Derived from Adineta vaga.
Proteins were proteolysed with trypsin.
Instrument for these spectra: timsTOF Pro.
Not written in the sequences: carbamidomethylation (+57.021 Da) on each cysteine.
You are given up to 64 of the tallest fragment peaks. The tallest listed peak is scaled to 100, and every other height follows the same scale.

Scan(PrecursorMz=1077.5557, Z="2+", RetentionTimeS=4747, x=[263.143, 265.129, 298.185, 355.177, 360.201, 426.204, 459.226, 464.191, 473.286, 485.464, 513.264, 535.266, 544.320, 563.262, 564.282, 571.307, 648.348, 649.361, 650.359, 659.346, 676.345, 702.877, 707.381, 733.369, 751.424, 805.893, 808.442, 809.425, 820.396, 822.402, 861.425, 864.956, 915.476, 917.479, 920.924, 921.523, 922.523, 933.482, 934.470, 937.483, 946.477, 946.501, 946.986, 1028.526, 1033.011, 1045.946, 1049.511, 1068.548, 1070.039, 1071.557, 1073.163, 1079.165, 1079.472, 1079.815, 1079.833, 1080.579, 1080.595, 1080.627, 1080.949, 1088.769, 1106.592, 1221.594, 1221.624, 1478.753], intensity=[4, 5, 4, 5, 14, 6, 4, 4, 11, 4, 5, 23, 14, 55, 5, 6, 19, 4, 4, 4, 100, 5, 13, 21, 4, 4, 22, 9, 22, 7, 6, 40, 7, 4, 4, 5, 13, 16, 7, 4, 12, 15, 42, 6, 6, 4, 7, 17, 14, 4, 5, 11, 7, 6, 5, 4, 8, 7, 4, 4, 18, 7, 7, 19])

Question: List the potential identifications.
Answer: VYYHLGSLDNALTYALGAGR [99%]

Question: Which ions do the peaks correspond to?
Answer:
ion	m/z
y4	360.201
y5	473.286
y6	544.320
y7	707.381
y8	808.442
y9	921.523
y11	1106.592
y12	1221.624
y15	1478.753
y17++	864.956
y18++	946.477
b2	263.143
b3	426.204
b4	563.262
b5	676.345
b6	733.369
b7	820.396
b8	933.482
b14++	805.893
y13-NH3++	659.346
y18-H2O++	937.483
b8-H2O	915.476
b17-H2O++	917.479
a4	535.266
a5	648.348
precursor-H2O++	1068.548
YYH internal	464.191

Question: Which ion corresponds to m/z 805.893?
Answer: The identity of the m/z 805.893 peak is b14++: the first 14 residues (VYYHLGSLDNALTY), charge 2+.